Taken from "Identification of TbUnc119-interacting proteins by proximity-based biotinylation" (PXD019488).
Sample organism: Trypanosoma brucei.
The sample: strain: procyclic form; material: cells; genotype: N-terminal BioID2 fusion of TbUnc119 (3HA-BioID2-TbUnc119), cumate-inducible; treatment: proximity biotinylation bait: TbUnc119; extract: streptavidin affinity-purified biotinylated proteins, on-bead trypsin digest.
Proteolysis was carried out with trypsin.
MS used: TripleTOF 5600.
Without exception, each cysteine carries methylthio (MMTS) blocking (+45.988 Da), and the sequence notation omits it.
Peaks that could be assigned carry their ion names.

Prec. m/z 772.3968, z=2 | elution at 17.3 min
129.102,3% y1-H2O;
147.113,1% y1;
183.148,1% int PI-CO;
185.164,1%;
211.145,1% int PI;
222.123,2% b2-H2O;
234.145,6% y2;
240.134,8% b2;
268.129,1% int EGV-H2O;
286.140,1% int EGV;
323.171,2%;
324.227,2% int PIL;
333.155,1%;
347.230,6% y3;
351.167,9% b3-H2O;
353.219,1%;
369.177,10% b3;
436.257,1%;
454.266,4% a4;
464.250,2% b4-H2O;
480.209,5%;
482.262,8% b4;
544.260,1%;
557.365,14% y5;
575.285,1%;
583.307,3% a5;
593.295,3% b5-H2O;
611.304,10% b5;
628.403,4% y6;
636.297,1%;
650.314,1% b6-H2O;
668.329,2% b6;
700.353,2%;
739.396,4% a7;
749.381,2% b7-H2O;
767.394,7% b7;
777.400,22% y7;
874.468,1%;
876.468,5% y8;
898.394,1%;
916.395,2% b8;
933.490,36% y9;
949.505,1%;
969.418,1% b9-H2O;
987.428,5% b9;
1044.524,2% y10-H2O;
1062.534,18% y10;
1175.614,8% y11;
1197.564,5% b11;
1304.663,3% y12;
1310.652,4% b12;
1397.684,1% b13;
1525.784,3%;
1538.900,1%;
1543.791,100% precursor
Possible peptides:
  (pyro)-QKELEGVCAPILSK - 0.99
Modifications: cyclisation to pyroglutamate on the N-terminus; Chemical formula: C67H114N16O21S2; Theoretical neutral mass: 1542.7786 Da; Mass error: +0.3 ppm; Share of listed intensity explained: 93%; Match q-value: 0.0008; Organism: Trypanosoma brucei; Neutral mass: 1542.779 Da